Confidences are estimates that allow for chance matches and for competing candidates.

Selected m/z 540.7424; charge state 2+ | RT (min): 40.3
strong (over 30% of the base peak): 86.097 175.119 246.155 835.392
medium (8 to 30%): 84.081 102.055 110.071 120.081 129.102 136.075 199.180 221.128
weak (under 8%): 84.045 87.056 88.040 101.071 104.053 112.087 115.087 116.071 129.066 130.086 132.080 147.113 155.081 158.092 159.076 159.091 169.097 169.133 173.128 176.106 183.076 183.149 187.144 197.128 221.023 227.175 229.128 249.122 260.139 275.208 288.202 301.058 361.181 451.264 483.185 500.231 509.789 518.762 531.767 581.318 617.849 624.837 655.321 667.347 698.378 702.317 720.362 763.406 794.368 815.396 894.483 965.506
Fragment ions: 175.119 = y1 | 288.202 = y2 | 451.264 = y3 | 655.321 = y5 | 183.076 = b2 | 483.185 = b5 | 158.092 = y1-NH3 | 84.045 = a1 | 155.081 = a2 | 86.097 = imm. L/I | 87.056 = imm. N | 101.071 = imm. Q | 102.055 = imm. E | 104.053 = imm. M | 112.087 = imm. R-NH3 | 136.075 = imm. Y
Best candidate: [Gln->pyro-Glu]-QAENGM[Oxidation]YIR
Assignment confidence: 0.99
Formula: C45H69N13O16S; Share of listed intensity explained: 30%; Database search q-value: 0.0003; Protein: Multifunctional protein CAD (CAD, P27708); Residues: 2206-2214; Protein's organism: Homo sapiens; Neutral mass: 1079.470 Da; Stretches of unproven order: Q1-A2, E3-N4

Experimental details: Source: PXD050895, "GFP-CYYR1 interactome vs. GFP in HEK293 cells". The sample derives from Homo sapiens. Conditions of this sample: strain: HEK293; material: cell lysate; extract: GFP-Trap affinity pull-down. The protein sample was treated with trypsin for digestion. The instrument in this experiment was Q Exactive HF-X; ions were fragmented by HCD.